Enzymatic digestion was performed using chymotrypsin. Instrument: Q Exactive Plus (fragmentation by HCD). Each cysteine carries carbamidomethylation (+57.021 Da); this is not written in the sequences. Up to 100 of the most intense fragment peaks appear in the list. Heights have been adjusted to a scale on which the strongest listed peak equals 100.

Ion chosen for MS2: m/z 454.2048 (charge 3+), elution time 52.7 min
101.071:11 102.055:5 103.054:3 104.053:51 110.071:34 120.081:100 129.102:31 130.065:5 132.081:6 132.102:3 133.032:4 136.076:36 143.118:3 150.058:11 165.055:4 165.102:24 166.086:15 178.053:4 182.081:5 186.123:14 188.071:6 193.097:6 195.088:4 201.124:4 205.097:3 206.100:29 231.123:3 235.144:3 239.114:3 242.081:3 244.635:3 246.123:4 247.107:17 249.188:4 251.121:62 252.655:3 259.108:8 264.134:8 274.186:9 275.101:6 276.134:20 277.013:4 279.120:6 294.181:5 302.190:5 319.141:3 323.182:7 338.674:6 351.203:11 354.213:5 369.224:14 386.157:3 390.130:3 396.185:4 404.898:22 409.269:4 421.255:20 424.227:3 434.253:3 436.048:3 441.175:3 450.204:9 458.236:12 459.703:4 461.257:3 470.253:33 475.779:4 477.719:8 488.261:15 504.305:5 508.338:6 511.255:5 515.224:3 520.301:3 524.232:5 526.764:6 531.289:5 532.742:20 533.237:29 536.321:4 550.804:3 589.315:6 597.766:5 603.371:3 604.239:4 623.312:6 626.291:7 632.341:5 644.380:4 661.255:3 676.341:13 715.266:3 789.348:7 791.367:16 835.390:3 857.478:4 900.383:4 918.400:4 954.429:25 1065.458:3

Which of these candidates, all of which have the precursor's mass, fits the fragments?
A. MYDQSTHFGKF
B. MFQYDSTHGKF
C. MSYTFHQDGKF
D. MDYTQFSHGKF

Option B. Tally of matched b and y ions: 3 for A, 12 for B, 3 for C and 5 for D.

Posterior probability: 0.99
Assigned peaks: [(166.086, "y1"), (294.181, "y2"), (351.203, "y3"), (488.261, "y4"), (244.635, "y4^2+"), (589.315, "y5"), (676.341, "y6"), (338.674, "y6^2+"), (791.367, "y7"), (396.185, "y7^2+"), (954.429, "y8"), (477.719, "y8^2+"), (470.253, "y4-H2O"), (1065.458, "y9-NH3"), (532.742, "y9-H2O^2+"), (533.237, "y9-NH3^2+"), (251.121, "a2"), (186.123, "GK internal"), (195.088, "HG internal"), (239.114, "TH internal"), (276.134, "FQ internal"), (323.182, "HGK internal"), (424.227, "THGK internal"), (441.175, "DSTH internal"), (101.071, "imm. Q"), (104.053, "imm. M"), (110.071, "imm. H"), (120.081, "imm. F"), (136.076, "imm. Y")]